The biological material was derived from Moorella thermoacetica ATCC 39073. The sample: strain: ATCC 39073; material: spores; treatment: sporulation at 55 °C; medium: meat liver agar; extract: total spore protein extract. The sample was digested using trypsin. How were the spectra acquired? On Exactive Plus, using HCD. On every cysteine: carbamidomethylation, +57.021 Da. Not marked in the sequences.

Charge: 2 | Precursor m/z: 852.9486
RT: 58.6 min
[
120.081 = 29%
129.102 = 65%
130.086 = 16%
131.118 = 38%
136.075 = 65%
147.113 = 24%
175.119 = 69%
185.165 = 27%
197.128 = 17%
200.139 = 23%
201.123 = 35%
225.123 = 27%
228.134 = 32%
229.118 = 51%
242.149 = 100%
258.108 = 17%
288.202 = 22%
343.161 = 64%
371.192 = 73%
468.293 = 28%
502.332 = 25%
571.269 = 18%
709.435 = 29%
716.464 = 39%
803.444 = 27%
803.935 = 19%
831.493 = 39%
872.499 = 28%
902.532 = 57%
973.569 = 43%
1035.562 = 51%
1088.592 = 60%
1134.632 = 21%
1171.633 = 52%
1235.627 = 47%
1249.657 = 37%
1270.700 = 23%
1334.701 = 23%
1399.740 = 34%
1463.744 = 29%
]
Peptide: LQEVM[Oxidation]DAADTITILR (very high)
Modifications: oxidation on M5
Molecular formula: C72H125N19O26S
Calculated monoisotopic mass: 1703.8764 Da
Mass error: +3.7 ppm
Share of listed intensity explained: 57%
Bond coverage: 11 of 14
Precursor neutral mass: 1703.883 Da
Peak assignments:
175.119  y1
201.123  EV-CO internal
225.123  b2-NH3
229.118  EV internal
242.149  b2
258.108  QE internal
288.202  y2
371.192  b3
502.332  y4
716.464  y6
831.493  y7
902.532  y8
973.569  y9
1088.592  y10
1171.633  y11-CH4SO
1235.627  y11
1270.700  y12-CH4SO
1334.701  y12
1399.740  y13-CH4SO
1463.744  y13